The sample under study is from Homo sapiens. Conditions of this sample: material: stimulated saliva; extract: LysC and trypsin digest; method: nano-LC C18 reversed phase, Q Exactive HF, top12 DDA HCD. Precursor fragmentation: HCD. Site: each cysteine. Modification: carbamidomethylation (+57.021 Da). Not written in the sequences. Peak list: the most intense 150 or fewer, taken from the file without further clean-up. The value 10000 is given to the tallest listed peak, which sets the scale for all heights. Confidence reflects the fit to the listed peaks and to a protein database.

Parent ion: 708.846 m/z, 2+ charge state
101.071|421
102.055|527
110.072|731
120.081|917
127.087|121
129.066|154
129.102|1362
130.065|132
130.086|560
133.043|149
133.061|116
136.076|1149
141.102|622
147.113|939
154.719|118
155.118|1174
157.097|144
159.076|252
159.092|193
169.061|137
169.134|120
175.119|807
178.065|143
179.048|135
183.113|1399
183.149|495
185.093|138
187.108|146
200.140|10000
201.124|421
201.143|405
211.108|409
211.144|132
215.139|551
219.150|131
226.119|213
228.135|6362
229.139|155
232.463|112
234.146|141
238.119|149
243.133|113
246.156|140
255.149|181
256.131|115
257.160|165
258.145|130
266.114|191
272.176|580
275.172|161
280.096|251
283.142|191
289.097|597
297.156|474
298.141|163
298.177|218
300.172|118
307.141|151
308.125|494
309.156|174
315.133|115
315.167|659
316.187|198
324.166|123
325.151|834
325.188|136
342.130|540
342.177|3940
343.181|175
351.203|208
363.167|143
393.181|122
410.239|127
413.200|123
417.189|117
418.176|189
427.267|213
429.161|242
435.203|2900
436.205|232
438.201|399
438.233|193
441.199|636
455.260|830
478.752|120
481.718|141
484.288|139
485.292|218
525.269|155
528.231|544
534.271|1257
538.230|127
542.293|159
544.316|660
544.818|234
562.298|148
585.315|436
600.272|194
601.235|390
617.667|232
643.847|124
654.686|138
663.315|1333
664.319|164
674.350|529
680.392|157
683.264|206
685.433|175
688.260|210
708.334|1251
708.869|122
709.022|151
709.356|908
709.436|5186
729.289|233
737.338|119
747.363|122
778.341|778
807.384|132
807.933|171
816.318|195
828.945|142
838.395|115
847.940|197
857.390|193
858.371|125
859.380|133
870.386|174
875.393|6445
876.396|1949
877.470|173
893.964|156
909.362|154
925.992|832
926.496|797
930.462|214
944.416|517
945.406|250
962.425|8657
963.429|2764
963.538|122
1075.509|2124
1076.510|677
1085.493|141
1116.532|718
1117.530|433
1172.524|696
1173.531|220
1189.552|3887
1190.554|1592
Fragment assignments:
- 147.113: y1 +K
- 275.172: y2 +Q
- 435.203: y3 +C
- 534.271: y4 +V
- 663.315: y5 +E
- 778.341: y6 +D
- 875.393: y7 +P
- 438.201: y7^2
- 962.425: y8 +S
- 481.718: y8^2
- 1075.509: y9 +I
- 1189.552: y10 +N
- 228.135: b2 +NI
- 342.177: b3 +N
- 455.260: b4 +I
- 542.293: b5 +S
- 129.102: y1-18
- 130.086: y1-17
- 257.160: y2-18
- 258.145: y2-17
- 417.189: y3-18
- 418.176: y3-17
- 857.390: y7-18
- 858.371: y7-17
- 944.416: y8-18
- 945.406: y8-17
- 1172.524: y10-17
- 211.108: b2-17
- 324.166: b3-18
- 325.151: b3-17
- 438.233: b4-17
- 525.269: b5-17
- 200.140: a2
- 427.267: a4
- 157.097: internal SP-28
- 183.113: internal IS-18
- 185.093: internal SP
- 201.124: internal IS
- 289.097: internal CQ
- 297.156: internal NIS-18
- 298.177: internal ISP
- 315.167: internal NIS
- 342.130: internal PDE
- 429.161: internal SPDE
- 441.199: internal PDEV
- 729.289: internal PDEVCQ
- 101.071: imm Q
- 102.055: imm E
- 133.043: imm C(cam)
- 201.143: a2 M+1
- 229.139: b2 M+1
- 343.181: b3 M+1
- 436.205: y3 M+1
- 664.319: y5 M+1
- 859.380: y7-17 M+1
- 876.396: y7 M+1
- 963.429: y8 M+1
- 1076.510: y9 M+1
- 1173.531: y10-17 M+1
- 1190.554: y10 M+1
Proposed peptides:
- NINISPDEVCQK (99%)
PTMs: only the fixed ones
Theoretical neutral mass: 1415.6715 Da
Bonds covered: 10 of 11
Protein match: Kallikrein-14 (KLK14, Q9P0G3)
Taxon: Homo sapiens
Observed mass: 1415.677 Da